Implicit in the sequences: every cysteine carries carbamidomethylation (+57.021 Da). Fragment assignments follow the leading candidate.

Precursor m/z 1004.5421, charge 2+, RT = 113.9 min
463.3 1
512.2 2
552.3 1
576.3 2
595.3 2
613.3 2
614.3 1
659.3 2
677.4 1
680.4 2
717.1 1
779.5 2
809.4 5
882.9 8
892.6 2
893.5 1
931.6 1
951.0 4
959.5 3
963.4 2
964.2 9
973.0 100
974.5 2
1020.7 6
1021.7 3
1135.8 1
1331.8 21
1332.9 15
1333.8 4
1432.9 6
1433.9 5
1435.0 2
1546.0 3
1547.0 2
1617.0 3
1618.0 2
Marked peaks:
463.3 → b4+
677.4 → b6+
779.5 → y6+
882.9 → y15++
892.6 → y7+
893.5 → y7+ isotope
1020.7 → y8+
1021.7 → y8+ isotope
1331.8 → y11+
1332.9 → y11+ isotope
1432.9 → y12+
1433.9 → y12+ isotope
1546.0 → y13+
1547.0 → y13+ isotope
1617.0 → y14+
1618.0 → y14+ isotope
Sequence: M(ox)PFALTPVDKLVQFMVR [very high, 99%]
Modified residues: oxidation on M1
Formula: C93H150N22O23S2
Calculated mass: 2007.0686 Da
Precursor mass error: +0.5 ppm
Share of listed intensity explained: 36%
Backbone bonds with an ion: 8 of 16
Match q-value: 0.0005
Residues whose order the peaks leave open: M1-P2, P7-D9, V12-R17

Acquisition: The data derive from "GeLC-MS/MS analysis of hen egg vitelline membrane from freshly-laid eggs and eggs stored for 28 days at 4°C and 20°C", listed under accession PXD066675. Sample from Gallus gallus. Recorded for this sample: strain: Lohmann Tradition laying hens; material: egg vitelline membrane; time: 28 days storage; treatment: storage at 4 °C. enzyme=trypsin. Run on LTQ Orbitrap Velos. Fragments were measured at unit resolution, so match them within 0.5 m/z.